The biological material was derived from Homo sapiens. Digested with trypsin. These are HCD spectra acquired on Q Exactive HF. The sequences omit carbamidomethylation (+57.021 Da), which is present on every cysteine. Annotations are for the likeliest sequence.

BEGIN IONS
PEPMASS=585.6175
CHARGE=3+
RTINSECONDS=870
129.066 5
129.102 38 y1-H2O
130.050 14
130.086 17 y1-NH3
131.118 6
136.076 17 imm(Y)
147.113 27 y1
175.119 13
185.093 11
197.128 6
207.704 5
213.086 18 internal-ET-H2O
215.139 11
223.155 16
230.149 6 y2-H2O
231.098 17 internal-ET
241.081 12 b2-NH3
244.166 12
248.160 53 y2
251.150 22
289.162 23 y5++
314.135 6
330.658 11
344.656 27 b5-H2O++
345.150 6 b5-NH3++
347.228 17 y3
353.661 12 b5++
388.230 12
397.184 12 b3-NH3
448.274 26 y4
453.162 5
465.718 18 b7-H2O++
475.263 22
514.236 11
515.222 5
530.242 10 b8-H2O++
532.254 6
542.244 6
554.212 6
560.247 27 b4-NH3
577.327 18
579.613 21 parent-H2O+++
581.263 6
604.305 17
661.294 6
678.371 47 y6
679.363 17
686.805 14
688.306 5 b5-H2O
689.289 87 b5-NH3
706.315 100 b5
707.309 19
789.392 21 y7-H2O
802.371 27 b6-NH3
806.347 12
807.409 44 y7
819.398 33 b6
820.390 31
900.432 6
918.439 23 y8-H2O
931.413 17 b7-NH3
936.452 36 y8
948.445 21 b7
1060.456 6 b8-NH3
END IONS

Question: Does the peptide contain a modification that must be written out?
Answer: None to report.

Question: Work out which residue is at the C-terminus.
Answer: Lysine, i.e. K.

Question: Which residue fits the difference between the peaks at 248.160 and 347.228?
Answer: They sit 99.068 apart, and that matches valine (V) (residue mass 99.068).

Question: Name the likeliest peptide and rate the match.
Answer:
1. QERYEIEETETVTK (almost certain)

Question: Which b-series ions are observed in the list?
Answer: b5, b6 and b7.